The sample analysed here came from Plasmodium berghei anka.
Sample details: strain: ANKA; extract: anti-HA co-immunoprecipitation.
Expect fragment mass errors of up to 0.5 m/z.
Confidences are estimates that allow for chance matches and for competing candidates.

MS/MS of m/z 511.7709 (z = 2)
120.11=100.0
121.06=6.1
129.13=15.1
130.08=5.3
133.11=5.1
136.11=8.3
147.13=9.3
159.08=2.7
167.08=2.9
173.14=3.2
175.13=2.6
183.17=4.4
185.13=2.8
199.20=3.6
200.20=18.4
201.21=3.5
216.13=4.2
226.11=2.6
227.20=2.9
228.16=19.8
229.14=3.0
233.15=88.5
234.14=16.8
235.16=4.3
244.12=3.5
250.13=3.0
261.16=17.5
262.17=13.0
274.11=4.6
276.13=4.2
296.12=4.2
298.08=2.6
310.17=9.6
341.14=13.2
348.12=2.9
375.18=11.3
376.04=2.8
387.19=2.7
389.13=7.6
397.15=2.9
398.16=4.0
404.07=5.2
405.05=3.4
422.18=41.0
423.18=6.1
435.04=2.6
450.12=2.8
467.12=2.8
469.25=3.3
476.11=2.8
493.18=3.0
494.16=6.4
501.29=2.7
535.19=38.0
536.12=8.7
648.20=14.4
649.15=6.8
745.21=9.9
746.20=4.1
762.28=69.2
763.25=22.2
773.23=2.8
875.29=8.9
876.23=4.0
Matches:
  FINILC[Carbamidomethyl]DK (firm, 99%)
Modified residues: carbamidomethylation on C6
Calculated mass: 1021.5267 Da
Precursor mass error: +0.6 ppm
Residues the ladder does not order: F1-I2, C6-D7
Peak assignments:
120.11=100.0 = ?
121.06=6.1 = ?
129.13=15.1 = y1-H2O
130.08=5.3 = ?
133.11=5.1 = ?
136.11=8.3 = ?
147.13=9.3 = y1
159.08=2.7 = ?
167.08=2.9 = ?
173.14=3.2 = ?
175.13=2.6 = ?
183.17=4.4 = ?
185.13=2.8 = ?
199.20=3.6 = ?
200.20=18.4 = ?
201.21=3.5 = ?
216.13=4.2 = ?
226.11=2.6 = ?
227.20=2.9 = ?
228.16=19.8 = ?
229.14=3.0 = ?
233.15=88.5 = a2
234.14=16.8 = ?
235.16=4.3 = ?
244.12=3.5 = ?
250.13=3.0 = ?
261.16=17.5 = b2
262.17=13.0 = ?
274.11=4.6 = ?
276.13=4.2 = ?
296.12=4.2 = ?
298.08=2.6 = ?
310.17=9.6 = ?
341.14=13.2 = ?
348.12=2.9 = ?
375.18=11.3 = b3
376.04=2.8 = b3+i
387.19=2.7 = ?
389.13=7.6 = ?
397.15=2.9 = ?
398.16=4.0 = ?
404.07=5.2 = ?
405.05=3.4 = ?
422.18=41.0 = y3
423.18=6.1 = y3+i
435.04=2.6 = ?
450.12=2.8 = ?
467.12=2.8 = ?
469.25=3.3 = ?
476.11=2.8 = ?
493.18=3.0 = ?
494.16=6.4 = ?
501.29=2.7 = ?
535.19=38.0 = y4
536.12=8.7 = y4+i
648.20=14.4 = y5
649.15=6.8 = y5+i
745.21=9.9 = ?
746.20=4.1 = ?
762.28=69.2 = y6
763.25=22.2 = y6+i
773.23=2.8 = ?
875.29=8.9 = ?
876.23=4.0 = ?